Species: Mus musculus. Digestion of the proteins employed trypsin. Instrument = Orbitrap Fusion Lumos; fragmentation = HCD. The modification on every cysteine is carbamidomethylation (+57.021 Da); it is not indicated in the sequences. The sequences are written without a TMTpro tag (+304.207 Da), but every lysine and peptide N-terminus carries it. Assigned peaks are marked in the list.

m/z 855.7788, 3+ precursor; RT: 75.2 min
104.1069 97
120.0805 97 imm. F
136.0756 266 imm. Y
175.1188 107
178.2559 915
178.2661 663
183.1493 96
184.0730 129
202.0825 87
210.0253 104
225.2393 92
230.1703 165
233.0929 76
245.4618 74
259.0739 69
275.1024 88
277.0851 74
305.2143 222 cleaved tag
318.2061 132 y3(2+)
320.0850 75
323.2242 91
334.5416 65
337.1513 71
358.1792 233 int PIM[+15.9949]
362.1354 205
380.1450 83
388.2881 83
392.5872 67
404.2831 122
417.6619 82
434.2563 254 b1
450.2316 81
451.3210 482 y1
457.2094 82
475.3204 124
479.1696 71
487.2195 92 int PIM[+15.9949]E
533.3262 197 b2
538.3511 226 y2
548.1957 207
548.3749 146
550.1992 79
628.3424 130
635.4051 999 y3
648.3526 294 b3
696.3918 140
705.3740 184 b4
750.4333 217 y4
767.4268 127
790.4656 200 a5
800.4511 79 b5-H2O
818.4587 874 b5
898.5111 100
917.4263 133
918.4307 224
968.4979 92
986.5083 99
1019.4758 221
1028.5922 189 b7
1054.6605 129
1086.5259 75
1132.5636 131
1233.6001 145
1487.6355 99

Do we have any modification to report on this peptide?
Yes. Modification(s): deamidation on N3 and oxidation on M8.

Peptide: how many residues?
17 amino acid residues.

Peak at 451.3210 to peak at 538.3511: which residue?
Here the gap is 87.0301, a match for serine (S) with its residue mass of 87.0320.

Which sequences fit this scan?
EVN[+0.9840]GLPIM[+15.9949]ESNYFDPSK
How sure: secure

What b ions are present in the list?
b1, b2, b3, b4, b5 and b7.

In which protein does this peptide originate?
NADH dehydrogenase [ubiquinone] 1 beta subcomplex subunit 11, mitochondrial (Ndufb11, O09111), residues 128 to 144.